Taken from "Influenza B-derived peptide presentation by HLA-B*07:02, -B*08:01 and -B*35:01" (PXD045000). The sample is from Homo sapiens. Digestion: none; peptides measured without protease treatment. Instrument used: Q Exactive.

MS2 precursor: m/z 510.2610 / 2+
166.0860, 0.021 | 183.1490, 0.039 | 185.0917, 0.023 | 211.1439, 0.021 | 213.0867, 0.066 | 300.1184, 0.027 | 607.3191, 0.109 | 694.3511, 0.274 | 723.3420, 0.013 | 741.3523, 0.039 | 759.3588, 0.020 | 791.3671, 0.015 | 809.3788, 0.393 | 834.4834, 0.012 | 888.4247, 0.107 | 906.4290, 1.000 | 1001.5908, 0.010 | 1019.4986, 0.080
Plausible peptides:
1) LPDSPRSTF: very high
Mods: none; Formula: C45H70N12O15; Calculated monoisotopic mass: 1018.5084 Da; Error: -0.9 ppm; Bonds covered: 5 of 8; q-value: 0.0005; Measured neutral mass: 1018.507 Da; Order not shown by the fragments: P5-T8
Ion assignments:
166.0860, 0.021 y1 | 183.1490, 0.039 a2 | 185.0917, 0.023 int SP | 211.1439, 0.021 b2 | 213.0867, 0.066 int PD | 300.1184, 0.027 int PDS | 607.3191, 0.109 y5 | 694.3511, 0.274 y6 | 723.3420, 0.013 ? | 741.3523, 0.039 ? | 759.3588, 0.020 ? | 791.3671, 0.015 y7-H2O | 809.3788, 0.393 y7 | 834.4834, 0.012 ? | 888.4247, 0.107 y8-H2O | 906.4290, 1.000 y8 | 1001.5908, 0.010 ? | 1019.4986, 0.080 ?